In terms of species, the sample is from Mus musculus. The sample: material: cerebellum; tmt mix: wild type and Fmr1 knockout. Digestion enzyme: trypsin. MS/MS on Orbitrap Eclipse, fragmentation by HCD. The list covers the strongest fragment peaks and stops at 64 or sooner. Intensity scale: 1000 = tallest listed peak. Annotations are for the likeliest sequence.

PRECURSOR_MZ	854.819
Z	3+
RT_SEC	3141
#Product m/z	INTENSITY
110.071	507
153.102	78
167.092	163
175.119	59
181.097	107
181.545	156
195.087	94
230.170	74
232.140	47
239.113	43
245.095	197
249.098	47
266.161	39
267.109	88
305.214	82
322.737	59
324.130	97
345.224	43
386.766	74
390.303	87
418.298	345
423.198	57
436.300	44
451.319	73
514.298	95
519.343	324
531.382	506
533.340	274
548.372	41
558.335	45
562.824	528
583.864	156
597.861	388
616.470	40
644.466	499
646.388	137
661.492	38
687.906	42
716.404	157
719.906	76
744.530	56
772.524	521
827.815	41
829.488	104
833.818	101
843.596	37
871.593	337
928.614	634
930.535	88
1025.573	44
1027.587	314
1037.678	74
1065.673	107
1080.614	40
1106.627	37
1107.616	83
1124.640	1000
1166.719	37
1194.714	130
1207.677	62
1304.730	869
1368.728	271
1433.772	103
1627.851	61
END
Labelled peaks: H immonium = 110.07 | internal GH-CO = 167.09 | y1 = 175.12 | internal GH = 195.09 | y2 = 232.14 | internal HE-CO = 239.11 | internal PM[Oxidation] = 245.10 | internal HE-H2O = 249.10 | internal HE = 267.11 | tag ion = 305.21 | internal GHE = 324.13 | y3 = 345.22 | a1 = 390.30 | b1 = 418.30 | internal VGHE = 423.20 | y10^2+ = 514.30 | b2 = 531.38 | b7^2+ = 533.34 | y5 = 558.34 | y11^2+ = 562.82 | b8^2+ = 597.86 | a3 = 616.47 | b3 = 644.47 | b9^2+ = 646.39 | y7 = 716.40 | b10^2+ = 719.91 | a4 = 744.53 | b4 = 772.52 | y8 = 829.49 | a5 = 843.60 | b5 = 871.59 | b6 = 928.61 | y9 = 930.54 | y10 = 1027.59 | a7 = 1037.68 | b7 = 1065.67 | y11-H2O = 1106.63 | y11-NH3 = 1107.62 | y11 = 1124.64 | a8 = 1166.72 | b8 = 1194.71 | y12-CH4SO = 1207.68 | y13-CH4SO = 1304.73 | y13 = 1368.73 | y14-CH4SO = 1433.77 | y16-CH4SO = 1627.85
Rank 1: [TMTpro]-LLIQVGHEPM[Oxidation]PPTLGTNVLGR, probability 99%
PTMs: a TMTpro tag on the N-terminus and oxidation on M10
Matched intensity: 86%
Bonds covered: 18 of 20
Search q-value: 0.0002
Source protein: Mitochondrial carrier homolog 1 (Mtch1, Q791T5)
Observed mass: 2561.435 Da
Residues the ladder does not order: G15-T16, N17-V18